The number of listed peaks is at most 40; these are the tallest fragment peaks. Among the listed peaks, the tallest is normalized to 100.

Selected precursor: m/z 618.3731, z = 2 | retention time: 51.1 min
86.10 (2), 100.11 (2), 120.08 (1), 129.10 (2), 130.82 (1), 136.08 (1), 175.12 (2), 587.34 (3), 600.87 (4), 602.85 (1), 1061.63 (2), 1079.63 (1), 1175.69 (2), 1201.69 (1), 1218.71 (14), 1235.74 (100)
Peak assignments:
175.12: y1 +R
1079.63: y8
1061.63: b8
1235.74: parent
86.10: imm(L/I)
120.08: imm(F)
Best match: RIFQKFLQR
Confidence: fairly confident, 90%
PTMs: none
Monoisotopic mass: 1234.7299 Da
Error: +1.4 ppm
Share of listed intensity explained: 78%
Bonds covered: 2 of 8
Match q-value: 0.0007
Measured neutral mass: 1234.732 Da
Stretches of unproven order: I2-Q8

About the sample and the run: The sample originates from Homo sapiens. Sample details: material: lung tumor tissue; clinical group: non-small cell lung carcinoma; extract: MHC class I immunoprecipitation (W6/32), eluted peptides. Sample preparation did not include digestion with a protease. The instrument in this experiment was orbitrap.